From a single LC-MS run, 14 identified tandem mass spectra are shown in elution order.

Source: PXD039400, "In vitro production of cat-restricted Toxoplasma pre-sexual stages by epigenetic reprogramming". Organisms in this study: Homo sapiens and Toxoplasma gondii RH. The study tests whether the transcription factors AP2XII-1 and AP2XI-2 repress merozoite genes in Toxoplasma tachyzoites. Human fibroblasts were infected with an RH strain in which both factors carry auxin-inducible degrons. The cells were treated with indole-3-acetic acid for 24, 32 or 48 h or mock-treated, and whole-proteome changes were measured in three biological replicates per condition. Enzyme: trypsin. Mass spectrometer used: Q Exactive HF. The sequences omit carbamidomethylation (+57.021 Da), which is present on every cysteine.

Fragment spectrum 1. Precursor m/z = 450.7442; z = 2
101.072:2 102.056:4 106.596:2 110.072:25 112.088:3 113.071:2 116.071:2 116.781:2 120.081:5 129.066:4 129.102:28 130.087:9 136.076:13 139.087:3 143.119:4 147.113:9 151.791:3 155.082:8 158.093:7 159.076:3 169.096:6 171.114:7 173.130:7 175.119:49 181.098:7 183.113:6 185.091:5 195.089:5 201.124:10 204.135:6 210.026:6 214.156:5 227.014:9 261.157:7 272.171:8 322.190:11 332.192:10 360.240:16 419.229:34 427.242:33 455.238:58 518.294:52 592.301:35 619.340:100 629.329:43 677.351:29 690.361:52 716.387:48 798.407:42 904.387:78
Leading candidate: [+42.0106]-AAPTVSAGGK
ID confidence: 0.99
Fragment annotation: y1-18 = 129.102; y1-17 = 130.087; y1 = 147.113; b2 = 185.091; y2 = 204.135; y3 = 261.157; y4 = 332.192; y5 = 419.229; y6 = 518.294; y7 = 619.340; y8 = 716.387

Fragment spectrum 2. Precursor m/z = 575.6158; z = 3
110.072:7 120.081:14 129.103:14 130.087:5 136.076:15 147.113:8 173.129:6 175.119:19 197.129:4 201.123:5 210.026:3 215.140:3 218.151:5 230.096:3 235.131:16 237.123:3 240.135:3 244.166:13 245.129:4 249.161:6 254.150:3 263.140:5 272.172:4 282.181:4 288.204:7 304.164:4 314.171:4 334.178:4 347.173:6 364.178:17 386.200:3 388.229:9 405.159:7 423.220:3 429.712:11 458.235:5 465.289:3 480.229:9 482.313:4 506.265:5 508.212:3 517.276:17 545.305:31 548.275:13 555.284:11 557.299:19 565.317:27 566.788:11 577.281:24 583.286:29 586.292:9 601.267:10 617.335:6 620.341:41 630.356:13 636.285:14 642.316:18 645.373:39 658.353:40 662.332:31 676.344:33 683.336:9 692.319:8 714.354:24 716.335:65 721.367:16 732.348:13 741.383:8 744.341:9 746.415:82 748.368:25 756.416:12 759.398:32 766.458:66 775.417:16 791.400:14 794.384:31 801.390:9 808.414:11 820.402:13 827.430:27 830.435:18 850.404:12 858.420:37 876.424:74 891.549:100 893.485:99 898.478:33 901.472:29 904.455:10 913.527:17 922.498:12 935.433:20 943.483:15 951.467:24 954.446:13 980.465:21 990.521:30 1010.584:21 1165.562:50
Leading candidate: QAFSDKM[+15.9949]AAELEAAAR
ID confidence: 0.90
Fragment annotation: Imm-F = 120.081; y1 = 175.119; b3 = 347.173; y4 = 388.229; y5 = 517.276; y6 = 630.356; y7-18 = 741.383; y7 = 759.398; y8 = 830.435; y9 = 901.472

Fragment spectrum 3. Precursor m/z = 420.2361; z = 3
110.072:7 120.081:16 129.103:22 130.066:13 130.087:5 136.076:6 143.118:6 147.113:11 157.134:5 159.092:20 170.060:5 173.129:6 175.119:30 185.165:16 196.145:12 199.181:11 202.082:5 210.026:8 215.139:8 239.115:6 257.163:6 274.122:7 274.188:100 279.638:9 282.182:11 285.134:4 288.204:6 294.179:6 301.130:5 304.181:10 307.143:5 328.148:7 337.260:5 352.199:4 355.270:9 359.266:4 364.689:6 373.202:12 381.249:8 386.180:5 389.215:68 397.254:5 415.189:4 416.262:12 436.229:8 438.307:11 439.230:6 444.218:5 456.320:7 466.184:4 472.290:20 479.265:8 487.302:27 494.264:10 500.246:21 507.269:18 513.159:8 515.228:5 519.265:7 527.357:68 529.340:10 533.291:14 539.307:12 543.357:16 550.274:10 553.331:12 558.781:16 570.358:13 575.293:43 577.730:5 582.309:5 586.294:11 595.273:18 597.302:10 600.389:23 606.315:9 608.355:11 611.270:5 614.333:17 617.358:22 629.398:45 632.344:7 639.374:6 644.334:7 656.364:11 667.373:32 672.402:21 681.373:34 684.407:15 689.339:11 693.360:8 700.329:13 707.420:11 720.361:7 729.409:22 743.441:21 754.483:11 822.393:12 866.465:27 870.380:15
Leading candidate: KLLTNNWDVR
ID confidence: 0.99
Fragment annotation: Imm-W = 159.092; y1 = 175.119; y2-17 = 257.163; y2 = 274.188; y4-17(2+) = 279.638; b3-18 = 337.260; b3 = 355.270; y3 = 389.215; b4-18 = 438.307; b4 = 456.320; int(NWDV) = 515.228; b5-17 = 553.331; b5 = 570.358; y4 = 575.293; b6-17 = 667.373; b6 = 684.407; y5 = 689.339

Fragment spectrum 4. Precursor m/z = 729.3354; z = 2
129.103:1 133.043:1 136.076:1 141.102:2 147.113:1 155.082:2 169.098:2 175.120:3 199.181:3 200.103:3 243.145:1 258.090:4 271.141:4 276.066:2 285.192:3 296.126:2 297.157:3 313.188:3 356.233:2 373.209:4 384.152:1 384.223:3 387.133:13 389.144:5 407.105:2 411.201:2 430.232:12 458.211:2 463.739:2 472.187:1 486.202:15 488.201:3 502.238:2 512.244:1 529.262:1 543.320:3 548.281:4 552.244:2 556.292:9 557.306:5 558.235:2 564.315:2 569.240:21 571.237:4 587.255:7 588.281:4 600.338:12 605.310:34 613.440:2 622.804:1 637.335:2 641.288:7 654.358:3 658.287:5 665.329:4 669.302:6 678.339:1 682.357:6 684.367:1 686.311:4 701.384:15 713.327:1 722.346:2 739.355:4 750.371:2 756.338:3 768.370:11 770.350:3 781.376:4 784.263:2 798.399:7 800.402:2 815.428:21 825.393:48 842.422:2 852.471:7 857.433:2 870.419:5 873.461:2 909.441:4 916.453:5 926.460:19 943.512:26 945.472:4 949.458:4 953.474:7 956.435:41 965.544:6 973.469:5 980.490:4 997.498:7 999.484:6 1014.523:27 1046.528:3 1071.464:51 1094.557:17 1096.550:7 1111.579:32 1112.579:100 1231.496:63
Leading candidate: ILCDMGYPMTTR
ID confidence: 0.99
Fragment annotation: Imm-C(cam) = 133.043; Imm-Y = 136.076; y1 = 175.120; a2 = 199.181; int(CDM) = 407.105; b4 = 502.238; y5-17 = 588.281; y5 = 605.310; y6 = 768.370; y7 = 825.393; y8 = 956.435; y9 = 1071.464; y10 = 1231.496

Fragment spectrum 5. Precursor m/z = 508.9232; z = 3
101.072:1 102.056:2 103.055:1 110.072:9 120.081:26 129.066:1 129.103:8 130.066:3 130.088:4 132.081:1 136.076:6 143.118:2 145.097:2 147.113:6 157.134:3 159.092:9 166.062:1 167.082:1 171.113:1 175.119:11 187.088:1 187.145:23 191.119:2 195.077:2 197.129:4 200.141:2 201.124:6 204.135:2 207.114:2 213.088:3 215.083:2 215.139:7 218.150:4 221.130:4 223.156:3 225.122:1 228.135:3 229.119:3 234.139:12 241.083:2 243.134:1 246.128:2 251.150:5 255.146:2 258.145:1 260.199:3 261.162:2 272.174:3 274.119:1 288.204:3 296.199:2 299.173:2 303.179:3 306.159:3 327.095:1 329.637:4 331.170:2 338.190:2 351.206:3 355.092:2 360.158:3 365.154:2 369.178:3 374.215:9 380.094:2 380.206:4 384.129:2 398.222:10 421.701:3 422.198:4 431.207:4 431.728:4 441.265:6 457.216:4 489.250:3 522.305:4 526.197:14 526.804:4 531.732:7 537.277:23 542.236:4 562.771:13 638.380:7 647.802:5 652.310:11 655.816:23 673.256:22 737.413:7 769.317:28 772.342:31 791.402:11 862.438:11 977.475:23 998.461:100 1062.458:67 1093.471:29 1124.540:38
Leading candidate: TLWFDDRELMAK
ID confidence: 0.99
Fragment annotation: Imm-E = 102.056; Imm-F = 120.081; y1-18 = 129.103; y1-17 = 130.088; y1 = 147.113; Imm-W = 159.092; a2 = 187.145; b2-18 = 197.129; y2-18 = 200.141; y2-17 = 201.124; b2 = 215.139; y2 = 218.150; y6(2+) = 374.215; y7(2+) = 431.728; y9(2+) = 562.771; y10(2+) = 655.816; y7 = 862.438; y8 = 977.475; y9 = 1124.540

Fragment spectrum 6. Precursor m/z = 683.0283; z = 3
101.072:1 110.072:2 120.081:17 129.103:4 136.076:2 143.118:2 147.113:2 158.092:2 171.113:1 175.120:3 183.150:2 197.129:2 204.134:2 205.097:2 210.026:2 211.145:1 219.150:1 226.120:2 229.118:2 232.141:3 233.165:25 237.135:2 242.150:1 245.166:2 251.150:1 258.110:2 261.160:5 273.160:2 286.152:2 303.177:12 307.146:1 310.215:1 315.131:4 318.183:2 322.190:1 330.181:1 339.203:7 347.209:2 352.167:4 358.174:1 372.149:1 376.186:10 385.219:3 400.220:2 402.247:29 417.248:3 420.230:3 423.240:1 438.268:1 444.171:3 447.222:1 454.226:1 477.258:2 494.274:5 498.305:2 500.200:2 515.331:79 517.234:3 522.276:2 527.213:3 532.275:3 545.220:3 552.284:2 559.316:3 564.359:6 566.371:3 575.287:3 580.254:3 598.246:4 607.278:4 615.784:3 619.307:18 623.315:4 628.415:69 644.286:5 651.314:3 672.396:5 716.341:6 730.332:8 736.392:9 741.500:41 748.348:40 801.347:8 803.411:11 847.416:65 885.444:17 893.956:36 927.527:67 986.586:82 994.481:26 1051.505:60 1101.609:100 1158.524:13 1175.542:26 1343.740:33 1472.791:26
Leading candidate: FIDAQENKDGGMLILVAGR
ID confidence: 0.99
Fragment annotation: Imm-Q = 101.072; Imm-F = 120.081; int(VA-28) = 143.118; y1-17 = 158.092; int(VA) = 171.113; y1 = 175.120; int(ID) = 229.118; y2 = 232.141; a2 = 233.165; int(QE) = 258.110; b2 = 261.160; y3-17 = 286.152; y3 = 303.177; int(DAQ) = 315.131; b3-18 = 358.174; int(QEN) = 372.149; b3 = 376.186; y4-17 = 385.219; y4 = 402.247; int(DAQE) = 444.171; b4 = 447.222; y5-17 = 498.305; y5 = 515.331; b5 = 575.287; y6 = 628.415; y7 = 741.500; b7-17 = 801.347; y17-17(2+) = 885.444; y17(2+) = 893.956; y10 = 986.586; y11 = 1101.609; b11-17 = 1158.524; b11 = 1175.542; y13 = 1343.740; y14 = 1472.791

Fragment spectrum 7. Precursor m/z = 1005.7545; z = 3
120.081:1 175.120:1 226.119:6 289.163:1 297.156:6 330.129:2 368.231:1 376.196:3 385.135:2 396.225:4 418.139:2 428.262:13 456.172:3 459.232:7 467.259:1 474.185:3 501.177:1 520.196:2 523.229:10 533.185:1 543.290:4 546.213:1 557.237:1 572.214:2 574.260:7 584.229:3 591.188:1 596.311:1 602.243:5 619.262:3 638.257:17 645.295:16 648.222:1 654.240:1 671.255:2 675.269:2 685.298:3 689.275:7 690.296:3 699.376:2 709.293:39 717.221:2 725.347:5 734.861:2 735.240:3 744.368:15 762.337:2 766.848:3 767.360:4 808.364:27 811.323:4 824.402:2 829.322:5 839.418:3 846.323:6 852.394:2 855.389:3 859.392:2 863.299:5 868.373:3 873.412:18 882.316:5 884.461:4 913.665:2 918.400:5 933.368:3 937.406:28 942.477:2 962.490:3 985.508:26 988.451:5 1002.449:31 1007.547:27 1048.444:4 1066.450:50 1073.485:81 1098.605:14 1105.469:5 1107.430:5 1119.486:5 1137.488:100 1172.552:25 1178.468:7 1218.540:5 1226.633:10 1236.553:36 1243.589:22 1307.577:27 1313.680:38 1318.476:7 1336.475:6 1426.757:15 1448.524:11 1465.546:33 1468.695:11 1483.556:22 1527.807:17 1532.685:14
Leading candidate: GDTEAQSGTGDDSDFPQAVAEEVADM[+15.9949]SGGR
ID confidence: 0.99
Fragment annotation: Imm-F = 120.081; y1 = 175.120; int(PQ) = 226.119; y3 = 289.163; int(PQA) = 297.156; int(AEE) = 330.129; y4 = 376.196; b4-18 = 385.135; int(PQAV) = 396.225; b5-18 = 456.172; y5-64 = 459.232; int(PQAVA) = 467.259; b5 = 474.185; y5 = 523.229; y6-64 = 574.260; b6-18 = 584.229; b6 = 602.243; y6 = 638.257; y13-18(2+) = 645.295; b7 = 689.275; y7 = 709.293; y15-64(2+) = 734.861; y8-64 = 744.368; y15(2+) = 766.848; y8 = 808.364; y9-64 = 873.412; y9 = 937.406; y10-64 = 1002.449; y10-18 = 1048.444; y10 = 1066.450; y11-64 = 1073.485; y11-18 = 1119.486; y11 = 1137.488; y12-64 = 1172.552; y12-18 = 1218.540; y12 = 1236.553; y13-64 = 1243.589; y13 = 1307.577; b14-18 = 1318.476; b14 = 1336.475; b15-18 = 1465.546; b15 = 1483.556; y15 = 1532.685

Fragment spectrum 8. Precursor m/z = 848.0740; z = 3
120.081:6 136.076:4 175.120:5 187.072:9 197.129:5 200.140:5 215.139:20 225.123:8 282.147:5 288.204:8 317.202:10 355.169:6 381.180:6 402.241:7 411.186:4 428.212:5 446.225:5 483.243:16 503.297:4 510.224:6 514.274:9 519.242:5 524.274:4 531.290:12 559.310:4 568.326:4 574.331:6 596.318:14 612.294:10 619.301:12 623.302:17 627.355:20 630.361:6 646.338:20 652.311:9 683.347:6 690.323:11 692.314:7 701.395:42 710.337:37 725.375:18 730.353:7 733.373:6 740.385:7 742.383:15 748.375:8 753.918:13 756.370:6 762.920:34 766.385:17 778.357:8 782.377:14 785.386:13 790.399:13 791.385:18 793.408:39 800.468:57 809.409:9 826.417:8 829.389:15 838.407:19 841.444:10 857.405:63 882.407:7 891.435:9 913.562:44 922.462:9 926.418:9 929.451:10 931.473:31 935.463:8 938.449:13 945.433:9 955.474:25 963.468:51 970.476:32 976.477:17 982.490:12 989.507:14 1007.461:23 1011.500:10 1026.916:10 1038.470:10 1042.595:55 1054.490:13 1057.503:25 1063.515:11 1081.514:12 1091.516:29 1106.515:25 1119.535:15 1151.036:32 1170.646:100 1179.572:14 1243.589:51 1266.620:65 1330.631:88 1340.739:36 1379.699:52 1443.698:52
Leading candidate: ELGESTPFTHISGSEIFSLEM[+15.9949]SK
ID confidence: 0.99
Fragment annotation: Imm-F = 120.081; a2 = 215.139; b2-18 = 225.123; b3-18 = 282.147; y3 = 381.180; b4-18 = 411.186; y4-64 = 446.225; y4 = 510.224; y5-64 = 559.310; int(PFTHI) = 596.318; y5 = 623.302; y6-64 = 646.338; int(PFTHIS) = 683.347; y6 = 710.337; y14-17(2+) = 782.377; y7-64 = 793.408; y7 = 857.405; y17-64(2+) = 931.473; y17(2+) = 963.468; y8 = 970.476; y19(2+) = 1057.503; b20(2+) = 1081.514; y11 = 1243.589; y12-64 = 1266.620; y12 = 1330.631; y13-64 = 1379.699; b14 = 1443.698

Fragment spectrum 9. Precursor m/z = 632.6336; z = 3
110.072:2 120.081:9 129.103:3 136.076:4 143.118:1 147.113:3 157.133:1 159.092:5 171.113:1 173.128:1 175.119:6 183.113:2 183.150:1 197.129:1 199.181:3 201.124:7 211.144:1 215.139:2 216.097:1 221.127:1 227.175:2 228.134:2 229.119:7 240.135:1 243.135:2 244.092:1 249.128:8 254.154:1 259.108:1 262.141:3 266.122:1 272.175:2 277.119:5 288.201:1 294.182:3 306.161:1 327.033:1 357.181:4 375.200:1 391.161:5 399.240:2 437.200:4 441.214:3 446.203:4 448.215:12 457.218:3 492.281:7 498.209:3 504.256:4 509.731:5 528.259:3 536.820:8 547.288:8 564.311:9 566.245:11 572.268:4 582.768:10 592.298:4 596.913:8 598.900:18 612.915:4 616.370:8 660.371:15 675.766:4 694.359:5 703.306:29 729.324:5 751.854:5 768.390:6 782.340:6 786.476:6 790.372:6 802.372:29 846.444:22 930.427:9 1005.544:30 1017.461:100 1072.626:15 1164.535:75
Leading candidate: VEFENLFSQVHEMMR
ID confidence: 0.99
Fragment annotation: Imm-H = 110.072; Imm-F = 120.081; y1 = 175.119; a2 = 201.124; int(SQ) = 216.097; int(NL) = 228.134; b2 = 229.119; int(EN) = 244.092; int(EF-18) = 259.108; int(EF) = 277.119; y2 = 306.161; int(ENL) = 357.181; int(FEN) = 391.161; y3 = 437.200; y4 = 566.245; y9(2+) = 582.768; y5 = 703.306; y12-18(2+) = 751.854; y6 = 802.372; y7 = 930.427; y8 = 1017.461; y9 = 1164.535

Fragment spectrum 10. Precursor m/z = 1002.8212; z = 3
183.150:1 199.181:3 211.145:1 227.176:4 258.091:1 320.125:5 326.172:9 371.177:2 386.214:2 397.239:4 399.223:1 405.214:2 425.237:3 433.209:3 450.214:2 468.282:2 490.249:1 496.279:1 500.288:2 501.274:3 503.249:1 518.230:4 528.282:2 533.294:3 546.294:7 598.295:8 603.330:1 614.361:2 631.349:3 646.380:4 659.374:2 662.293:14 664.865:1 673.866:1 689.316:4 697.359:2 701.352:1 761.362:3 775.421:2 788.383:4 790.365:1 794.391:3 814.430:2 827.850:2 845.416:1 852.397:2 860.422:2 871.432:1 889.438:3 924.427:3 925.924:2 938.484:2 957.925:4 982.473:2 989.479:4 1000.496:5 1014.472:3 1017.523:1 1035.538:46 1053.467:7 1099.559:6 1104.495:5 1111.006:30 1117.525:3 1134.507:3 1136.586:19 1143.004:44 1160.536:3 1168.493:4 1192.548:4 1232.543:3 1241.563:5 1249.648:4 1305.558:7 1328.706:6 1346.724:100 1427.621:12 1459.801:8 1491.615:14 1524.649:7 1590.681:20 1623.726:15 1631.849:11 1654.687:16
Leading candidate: ILAPLDVPCLFIYGEHDEYVPDM[+15.9949]QR
ID confidence: 0.99
Fragment annotation: a2 = 199.181; b2 = 227.176; int(PLD) = 326.172; int(PCL) = 371.177; y3-64 = 386.214; int(PLDV) = 425.237; y3 = 450.214; y8-18(2+) = 518.230; y5-64 = 598.295; y5 = 662.293; y6 = 761.362; int(PCLFIY) = 794.391; y13(2+) = 827.850; y7 = 924.427; y15-64(2+) = 925.924; y15(2+) = 957.925; y16(2+) = 1014.472; y8 = 1053.467; y9-64 = 1104.495; y18-64(2+) = 1111.006; y18-17(2+) = 1134.507; y18(2+) = 1143.004; y19-64(2+) = 1160.536; y9 = 1168.493; y19(2+) = 1192.548; y10-64 = 1241.563; y10 = 1305.558; y12-64 = 1427.621; y12 = 1491.615; y13-64 = 1590.681; y13 = 1654.687

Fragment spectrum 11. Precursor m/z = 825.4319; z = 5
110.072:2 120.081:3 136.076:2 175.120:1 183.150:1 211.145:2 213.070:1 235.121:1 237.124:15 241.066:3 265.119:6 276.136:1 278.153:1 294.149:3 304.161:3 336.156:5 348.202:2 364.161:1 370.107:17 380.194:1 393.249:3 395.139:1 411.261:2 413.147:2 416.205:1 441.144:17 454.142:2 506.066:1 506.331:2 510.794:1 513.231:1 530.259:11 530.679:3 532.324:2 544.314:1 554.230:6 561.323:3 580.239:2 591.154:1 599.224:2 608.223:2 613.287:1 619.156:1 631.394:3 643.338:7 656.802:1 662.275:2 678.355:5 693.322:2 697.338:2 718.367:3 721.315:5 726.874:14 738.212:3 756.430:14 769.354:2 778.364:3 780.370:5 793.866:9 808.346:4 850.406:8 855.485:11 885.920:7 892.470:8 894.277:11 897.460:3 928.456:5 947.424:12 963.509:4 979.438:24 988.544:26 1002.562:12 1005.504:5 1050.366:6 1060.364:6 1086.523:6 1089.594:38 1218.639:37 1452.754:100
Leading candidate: TYALPIHVNAM[+15.9949]ISPEDEHLPLVTLPHESFVLLPEER
ID confidence: 0.90
Fragment annotation: Imm-H = 110.072; Imm-F = 120.081; Imm-Y = 136.076; y1 = 175.120; int(LP-28) = 183.150; int(LP) = 211.145; int(PH) = 235.121; a2 = 237.124; b2 = 265.119; y2 = 304.161; b3 = 336.156; int(PIH) = 348.202; int(PHE) = 364.161; int(EHL) = 380.194; int(PLVT) = 411.261; y4-17 = 513.231; y4 = 530.259; y5 = 643.338; y11(2+) = 678.355; y12-17(2+) = 718.367; int(PEDEHL) = 721.315; y12(2+) = 726.874; y6 = 756.430; y7 = 855.485; y17(2+) = 988.544; y8 = 1002.562; y9 = 1089.594; y10 = 1218.639; y12 = 1452.754

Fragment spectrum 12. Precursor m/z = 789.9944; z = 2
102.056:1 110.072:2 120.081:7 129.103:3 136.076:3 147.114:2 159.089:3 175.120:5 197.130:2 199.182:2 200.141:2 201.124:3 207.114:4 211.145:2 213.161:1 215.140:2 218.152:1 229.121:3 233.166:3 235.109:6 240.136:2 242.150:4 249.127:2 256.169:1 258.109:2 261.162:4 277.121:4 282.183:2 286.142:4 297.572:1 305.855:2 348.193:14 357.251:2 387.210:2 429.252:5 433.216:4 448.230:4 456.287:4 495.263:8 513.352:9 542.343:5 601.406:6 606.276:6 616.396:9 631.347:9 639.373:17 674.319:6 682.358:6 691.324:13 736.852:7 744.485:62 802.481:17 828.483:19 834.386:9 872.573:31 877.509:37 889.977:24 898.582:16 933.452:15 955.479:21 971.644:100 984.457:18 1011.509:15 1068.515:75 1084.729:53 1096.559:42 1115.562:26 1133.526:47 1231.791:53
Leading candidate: SFLFIVKPVIFIR
ID confidence: 0.99
Fragment annotation: Imm-F = 120.081; y1 = 175.120; a2 = 207.114; b2 = 235.109; b3 = 348.193; b4 = 495.263; y10(2+) = 616.396; y6 = 744.485; y7 = 872.573; y8 = 971.644; y9 = 1084.729; y10 = 1231.791

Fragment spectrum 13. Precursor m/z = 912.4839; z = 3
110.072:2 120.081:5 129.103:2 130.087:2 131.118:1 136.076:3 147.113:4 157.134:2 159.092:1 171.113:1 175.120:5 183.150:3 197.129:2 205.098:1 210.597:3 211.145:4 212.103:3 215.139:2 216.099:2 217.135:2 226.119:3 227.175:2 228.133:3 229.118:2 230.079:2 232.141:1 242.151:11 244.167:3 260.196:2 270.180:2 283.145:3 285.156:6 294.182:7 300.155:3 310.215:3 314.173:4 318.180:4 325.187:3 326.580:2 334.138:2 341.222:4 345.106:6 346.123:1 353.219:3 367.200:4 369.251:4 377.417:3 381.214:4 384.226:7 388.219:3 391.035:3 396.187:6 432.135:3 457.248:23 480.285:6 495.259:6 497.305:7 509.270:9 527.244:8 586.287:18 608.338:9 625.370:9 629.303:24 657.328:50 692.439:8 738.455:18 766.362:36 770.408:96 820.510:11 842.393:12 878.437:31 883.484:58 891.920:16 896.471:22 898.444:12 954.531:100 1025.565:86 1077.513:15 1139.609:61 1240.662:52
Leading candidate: LQLNGLVVIGGDDSNTNAAILAEYFK
ID confidence: 0.95
Fragment annotation: Imm-F = 120.081; y1-18 = 129.103; y1-17 = 130.087; Imm-Y = 136.076; y1 = 147.113; int(GL) = 171.113; int(NT) = 216.099; int(IL) = 227.175; int(LN) = 228.133; int(GGD) = 230.079; b2 = 242.151; int(GLV) = 270.180; int(LNG) = 285.156; y2 = 294.182; int(LAE) = 314.173; int(GGDD) = 345.106; int(GLVV) = 369.251; int(NGLV) = 384.226; int(DDSN) = 432.135; y3 = 457.248; b5-17 = 509.270; y4 = 586.287; y5 = 657.328; b7 = 738.455; y6 = 770.408; y7 = 883.484; y8 = 954.531; y9 = 1025.565; y10 = 1139.609; y11 = 1240.662

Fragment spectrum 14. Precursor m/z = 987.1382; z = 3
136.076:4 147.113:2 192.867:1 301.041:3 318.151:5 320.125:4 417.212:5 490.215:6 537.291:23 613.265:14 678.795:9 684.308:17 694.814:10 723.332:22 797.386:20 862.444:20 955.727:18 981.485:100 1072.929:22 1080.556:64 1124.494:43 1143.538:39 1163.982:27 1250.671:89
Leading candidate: M[+15.9949]PDGPVALEESYSAVM[+15.9949]GIVSEVEQYVK
ID confidence: 0.90
Fragment annotation: Imm-Y = 136.076; y1 = 147.113; int(AVM[+15.9949]) = 318.151; b6 = 613.265; b7 = 684.308; b8 = 797.386; y8 = 981.485; y9 = 1080.556; b11-18 = 1124.494; y11 = 1250.671